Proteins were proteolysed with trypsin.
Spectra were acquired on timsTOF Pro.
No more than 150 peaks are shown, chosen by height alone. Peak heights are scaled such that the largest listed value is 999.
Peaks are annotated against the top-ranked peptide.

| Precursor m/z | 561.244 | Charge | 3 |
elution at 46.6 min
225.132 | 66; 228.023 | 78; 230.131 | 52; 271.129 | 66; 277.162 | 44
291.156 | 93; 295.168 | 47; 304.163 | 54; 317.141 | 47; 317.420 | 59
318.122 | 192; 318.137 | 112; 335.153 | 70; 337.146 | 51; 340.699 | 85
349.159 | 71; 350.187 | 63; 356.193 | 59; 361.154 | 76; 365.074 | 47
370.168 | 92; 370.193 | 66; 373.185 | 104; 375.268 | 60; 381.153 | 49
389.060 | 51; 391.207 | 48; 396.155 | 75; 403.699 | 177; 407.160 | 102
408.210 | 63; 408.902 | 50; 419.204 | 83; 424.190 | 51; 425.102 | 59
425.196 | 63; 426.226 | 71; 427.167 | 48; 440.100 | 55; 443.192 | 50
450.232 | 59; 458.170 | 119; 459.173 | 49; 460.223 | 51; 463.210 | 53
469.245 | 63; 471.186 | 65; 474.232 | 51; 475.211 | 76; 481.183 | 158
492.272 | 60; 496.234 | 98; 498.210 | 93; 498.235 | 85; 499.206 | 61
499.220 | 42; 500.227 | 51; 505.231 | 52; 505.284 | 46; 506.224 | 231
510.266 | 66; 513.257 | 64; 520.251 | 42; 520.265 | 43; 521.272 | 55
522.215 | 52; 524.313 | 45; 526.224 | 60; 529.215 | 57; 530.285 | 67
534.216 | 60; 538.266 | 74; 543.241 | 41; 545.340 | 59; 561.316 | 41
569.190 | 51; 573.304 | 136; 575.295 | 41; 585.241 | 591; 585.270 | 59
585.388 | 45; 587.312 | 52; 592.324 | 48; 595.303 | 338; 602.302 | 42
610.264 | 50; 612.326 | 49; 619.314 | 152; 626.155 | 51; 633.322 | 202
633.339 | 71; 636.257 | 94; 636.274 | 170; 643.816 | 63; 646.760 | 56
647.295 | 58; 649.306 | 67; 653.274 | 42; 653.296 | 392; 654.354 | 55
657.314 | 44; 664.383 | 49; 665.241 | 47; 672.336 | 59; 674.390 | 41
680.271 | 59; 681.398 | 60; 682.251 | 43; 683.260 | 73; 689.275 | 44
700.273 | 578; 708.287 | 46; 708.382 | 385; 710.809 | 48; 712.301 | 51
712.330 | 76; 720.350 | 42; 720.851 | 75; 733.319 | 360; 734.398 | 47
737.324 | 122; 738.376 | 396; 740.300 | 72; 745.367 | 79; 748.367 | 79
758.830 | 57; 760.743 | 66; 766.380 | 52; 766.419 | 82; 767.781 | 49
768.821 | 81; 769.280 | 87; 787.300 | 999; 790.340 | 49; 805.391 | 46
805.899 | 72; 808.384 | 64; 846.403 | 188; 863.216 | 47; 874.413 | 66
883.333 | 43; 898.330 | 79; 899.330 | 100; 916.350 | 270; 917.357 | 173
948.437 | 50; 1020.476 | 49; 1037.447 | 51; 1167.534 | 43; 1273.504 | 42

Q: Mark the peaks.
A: y2+ +C(cam)R 335.153; y3+ +Y 498.210; y4+ +S 585.241; y5+ +D 700.273; y6+ +S 787.300; y7+ +E 916.350; b4+ 538.266; b5+ +D 653.296; b6+ +L 766.380; y2-H2O+ 317.141; y2-NH3+ 318.122; y3-NH3+ 481.183; y5-H2O+ 682.251; y6-H2O+ 769.280; y7-H2O+ 898.330; y7-NH3+ 899.330; y8-H2O++ 506.224; y10-H2O+ 1273.504; y12-H2O++ 758.830; b3-H2O+ 373.185; b4-H2O+ 520.251; b5-NH3+ 636.274; b6-H2O+ 748.367; internal-FDLE 505.231; y7+ M+1 917.357

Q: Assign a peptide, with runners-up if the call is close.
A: FDKFDLESDSYC(cam)R 99%

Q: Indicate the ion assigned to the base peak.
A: Identity of m/z 787.300: y6+ - the last 6 residues (SDSYCR), charge 1+.

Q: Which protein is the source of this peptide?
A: Procollagen C-endopeptidase enhancer 2 (LOC106563388, A0A1S3L0M2, Salmo salar), residues 261 to 273; number of other genes with the same peptide: 1.

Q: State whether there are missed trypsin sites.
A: 1, on the C-terminal side of K3.

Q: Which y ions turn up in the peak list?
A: y2, y3, y4, y5, y6 and y7.